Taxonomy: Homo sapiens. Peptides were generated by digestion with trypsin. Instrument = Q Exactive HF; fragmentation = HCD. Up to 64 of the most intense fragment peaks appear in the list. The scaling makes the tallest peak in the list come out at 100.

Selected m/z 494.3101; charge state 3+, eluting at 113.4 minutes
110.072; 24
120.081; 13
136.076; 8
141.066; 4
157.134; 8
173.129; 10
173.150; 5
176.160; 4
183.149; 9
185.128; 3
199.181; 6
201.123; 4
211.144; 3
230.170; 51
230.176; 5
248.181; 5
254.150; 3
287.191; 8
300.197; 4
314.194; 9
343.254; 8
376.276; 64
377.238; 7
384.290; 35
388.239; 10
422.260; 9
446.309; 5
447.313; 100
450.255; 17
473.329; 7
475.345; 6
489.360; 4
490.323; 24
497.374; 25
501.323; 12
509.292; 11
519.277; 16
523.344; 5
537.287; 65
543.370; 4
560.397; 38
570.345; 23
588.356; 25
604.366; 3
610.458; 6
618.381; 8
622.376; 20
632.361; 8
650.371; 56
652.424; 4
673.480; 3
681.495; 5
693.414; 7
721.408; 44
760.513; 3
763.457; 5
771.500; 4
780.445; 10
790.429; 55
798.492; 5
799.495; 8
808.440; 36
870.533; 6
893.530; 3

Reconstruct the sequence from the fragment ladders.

The precursor sits at m/z 494.3101 with charge 3+, so the neutral mass is 1479.908 Da.

y series from the C-terminal end, starting value H2O + H+ (19.018):
y1 376.276: +357.258 = K(+229.16)
y2 447.313: +71.037 = A
y3 560.397: +113.084 = L/I
y4 673.480: +113.083 = L/I
y5 760.513: +87.033 = S
Remaining mass between the last y ion and MH+: 720.40 = an open gap

b ions read from the N-terminal end; the starting point is a proton (1.007):
b1 287.191: +286.184 = G with the terminal +229.16
b2 450.255: +163.064 = Y
b3 537.287: +87.032 = S
b4 650.371: +113.084 = L/I
b5 721.408: +71.037 = A
b6 808.440: +87.032 = S

Spectrum assigned to [TMT6plex]-GYSLASLLAK[TMT6plex] (calc. 1479.907 Da). The mass differences alone cannot distinguish L from I.

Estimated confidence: secure
Fragment ions:
  447.313 y2
  537.287 b3
  376.276 y1
  650.371 b4
  790.429 b6-H2O
  230.170 intact tag
  721.408 b5
  560.397 y3
  808.440 b6
  622.376 a4
  450.255 b2
  519.277 b3-H2O
  509.292 a3
  173.129 SL-CO internal
  780.445 a6
  422.260 a2
  632.361 b4-H2O
  136.076 imm. Y
  287.191 b1
  157.134 LA-CO internal
  693.414 a5
  543.370 y3-NH3
  201.123 SL internal
  185.128 LA internal
  760.513 y5
  673.480 y4